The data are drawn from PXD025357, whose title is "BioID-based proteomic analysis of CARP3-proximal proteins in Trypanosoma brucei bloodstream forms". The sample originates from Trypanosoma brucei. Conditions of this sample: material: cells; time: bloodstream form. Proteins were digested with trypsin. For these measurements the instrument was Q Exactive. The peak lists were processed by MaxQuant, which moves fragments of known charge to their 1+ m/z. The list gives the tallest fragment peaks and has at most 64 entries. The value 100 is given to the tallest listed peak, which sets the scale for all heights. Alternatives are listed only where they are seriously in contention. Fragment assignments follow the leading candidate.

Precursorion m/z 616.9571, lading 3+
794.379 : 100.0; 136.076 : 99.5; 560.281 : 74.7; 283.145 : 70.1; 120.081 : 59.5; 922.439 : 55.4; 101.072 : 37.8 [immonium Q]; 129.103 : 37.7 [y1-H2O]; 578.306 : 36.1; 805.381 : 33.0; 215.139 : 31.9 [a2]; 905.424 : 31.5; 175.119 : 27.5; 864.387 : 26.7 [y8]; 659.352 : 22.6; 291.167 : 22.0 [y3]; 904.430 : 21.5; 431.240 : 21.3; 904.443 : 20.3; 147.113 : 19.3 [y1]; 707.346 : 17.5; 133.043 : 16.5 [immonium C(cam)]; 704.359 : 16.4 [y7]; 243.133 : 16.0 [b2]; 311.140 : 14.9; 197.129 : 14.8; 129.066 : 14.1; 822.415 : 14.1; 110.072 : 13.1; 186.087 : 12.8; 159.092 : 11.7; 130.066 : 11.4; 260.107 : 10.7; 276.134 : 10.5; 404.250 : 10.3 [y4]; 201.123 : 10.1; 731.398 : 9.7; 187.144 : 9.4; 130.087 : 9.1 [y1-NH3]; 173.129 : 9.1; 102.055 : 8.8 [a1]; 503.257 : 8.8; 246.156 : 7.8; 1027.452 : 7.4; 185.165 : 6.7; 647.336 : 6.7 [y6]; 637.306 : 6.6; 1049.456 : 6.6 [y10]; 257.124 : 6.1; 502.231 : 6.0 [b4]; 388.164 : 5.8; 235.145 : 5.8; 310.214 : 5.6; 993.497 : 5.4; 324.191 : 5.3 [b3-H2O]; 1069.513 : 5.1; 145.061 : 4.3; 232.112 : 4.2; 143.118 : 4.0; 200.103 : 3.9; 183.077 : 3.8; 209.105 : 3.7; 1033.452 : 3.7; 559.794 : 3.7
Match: EIVC(cam)VQAGQC(cam)GN(deam)QIGSK
Probability: 0.65
Other candidates: EIVC(cam)VQAGQC(cam)GNQ(deam)IGSK (0.25)
Measured neutral mass: 1847.849 Da